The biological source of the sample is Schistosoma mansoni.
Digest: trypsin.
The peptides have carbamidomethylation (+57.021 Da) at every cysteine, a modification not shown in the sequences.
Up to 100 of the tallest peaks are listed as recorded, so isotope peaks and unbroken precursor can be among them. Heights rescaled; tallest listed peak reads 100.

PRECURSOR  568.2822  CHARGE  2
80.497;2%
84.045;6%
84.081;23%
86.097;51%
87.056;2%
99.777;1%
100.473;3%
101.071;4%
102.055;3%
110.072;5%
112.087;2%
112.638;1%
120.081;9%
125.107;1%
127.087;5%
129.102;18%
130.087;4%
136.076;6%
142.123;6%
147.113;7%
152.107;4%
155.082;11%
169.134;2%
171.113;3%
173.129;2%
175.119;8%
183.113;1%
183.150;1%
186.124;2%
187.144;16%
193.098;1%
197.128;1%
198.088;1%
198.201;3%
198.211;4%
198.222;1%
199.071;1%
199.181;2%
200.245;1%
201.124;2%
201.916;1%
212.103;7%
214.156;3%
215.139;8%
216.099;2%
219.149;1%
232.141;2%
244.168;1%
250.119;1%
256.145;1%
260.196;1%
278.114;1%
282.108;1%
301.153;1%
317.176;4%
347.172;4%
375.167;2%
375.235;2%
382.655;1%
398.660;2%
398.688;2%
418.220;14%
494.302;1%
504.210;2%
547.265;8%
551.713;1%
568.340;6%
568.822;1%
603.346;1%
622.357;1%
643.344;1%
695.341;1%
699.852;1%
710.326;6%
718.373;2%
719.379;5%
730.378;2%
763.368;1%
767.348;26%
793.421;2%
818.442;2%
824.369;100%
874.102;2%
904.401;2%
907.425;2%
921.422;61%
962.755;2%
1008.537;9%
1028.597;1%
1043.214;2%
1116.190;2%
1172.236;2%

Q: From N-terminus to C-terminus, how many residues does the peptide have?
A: 10 residues.

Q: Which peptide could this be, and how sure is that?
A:
- LTPGGYEWGR - very strong

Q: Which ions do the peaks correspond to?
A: 175.119 (y1), 232.141 (y2), 418.220 (y3), 547.265 (y4), 710.326 (y5), 767.348 (y6), 824.369 (y7), 921.422 (y8), 215.139 (b2), 904.401 (y8-NH3), 197.128 (b2-H2O), 187.144 (a2), 127.087 (internal PG-CO), 155.082 (internal PG), 212.103 (internal PGG), 278.114 (internal GGY), 375.167 (internal PGGY), 504.210 (internal PGGYE), 84.045 (imm. E-H2O), 86.097 (imm. L/I), 102.055 (imm. E), 112.087 (imm. R-NH3), 136.076 (imm. Y)